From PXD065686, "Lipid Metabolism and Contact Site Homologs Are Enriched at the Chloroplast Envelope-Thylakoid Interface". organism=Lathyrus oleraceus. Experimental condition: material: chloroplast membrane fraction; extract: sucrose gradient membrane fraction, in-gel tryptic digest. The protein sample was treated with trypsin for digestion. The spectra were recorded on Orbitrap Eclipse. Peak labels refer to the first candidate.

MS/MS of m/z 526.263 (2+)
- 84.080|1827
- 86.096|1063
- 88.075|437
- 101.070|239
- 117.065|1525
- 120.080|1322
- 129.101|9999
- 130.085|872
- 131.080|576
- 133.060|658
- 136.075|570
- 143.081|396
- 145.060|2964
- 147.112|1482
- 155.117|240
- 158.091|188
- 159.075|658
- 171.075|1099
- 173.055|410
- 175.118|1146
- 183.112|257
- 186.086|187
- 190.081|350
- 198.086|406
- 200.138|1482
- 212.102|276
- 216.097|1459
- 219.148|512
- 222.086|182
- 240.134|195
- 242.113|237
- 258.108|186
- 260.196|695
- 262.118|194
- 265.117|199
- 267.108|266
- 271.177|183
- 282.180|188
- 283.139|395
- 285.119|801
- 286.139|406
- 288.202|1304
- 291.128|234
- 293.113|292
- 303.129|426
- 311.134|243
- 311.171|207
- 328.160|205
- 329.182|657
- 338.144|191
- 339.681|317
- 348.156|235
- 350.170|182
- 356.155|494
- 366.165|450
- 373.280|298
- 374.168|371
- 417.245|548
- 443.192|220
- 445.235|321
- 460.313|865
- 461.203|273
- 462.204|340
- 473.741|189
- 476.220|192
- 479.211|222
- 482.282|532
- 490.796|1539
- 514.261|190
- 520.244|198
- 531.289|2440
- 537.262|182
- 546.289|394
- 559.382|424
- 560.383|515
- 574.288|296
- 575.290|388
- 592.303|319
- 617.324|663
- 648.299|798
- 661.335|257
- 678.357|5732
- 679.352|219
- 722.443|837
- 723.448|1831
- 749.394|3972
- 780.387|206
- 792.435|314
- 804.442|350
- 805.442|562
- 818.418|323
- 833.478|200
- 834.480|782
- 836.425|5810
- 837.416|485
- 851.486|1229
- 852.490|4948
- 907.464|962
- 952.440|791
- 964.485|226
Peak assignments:
86.096,imm(L/I)
117.065,a(2)
120.080,imm(F)
131.080,int(AS-CO)
145.060,b(2)
158.091,y(1)-NH3
159.075,int(AS)
175.118,y(1)
198.086,b(3)-H2O
216.097,b(3)
262.118,int(FN)
271.177,y(2)-NH3
285.119,b(4)-H2O
288.202,y(2)
303.129,b(4)
339.681,y(5)^2
356.155,b(5)-H2O
374.168,b(5)
417.245,y(3)
473.741,y(9)-H2O^2
514.261,y(4)-NH3
531.289,y(4)
661.335,y(5)-NH3
678.357,y(5)
749.394,y(6)
818.418,y(7)-H2O
836.425,y(7)
907.464,y(8)
964.485,y(9)
Candidate peptides:
  SGASAFNELR (99%)
Molecular formula: C44H70N14O16
Calculated monoisotopic mass: 1050.5094 Da
Matched intensity: 42%
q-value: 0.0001
Source protein: ABC transporter B member 25 (KIW84_021583, A0A9D4Y885)
Position in protein: 213-222
Order not shown by the fragments: none
Likely co-fragmented peptide: AKEYVSLLK, charge 2, m/z 525.81; its peaks: y(1) 147.112, b(2) 200.138, y(2) 260.196, b(3) 329.182, y(3) 373.280, y(4) 460.313, y(5) 559.382, y(6) 722.443, y(7) 851.486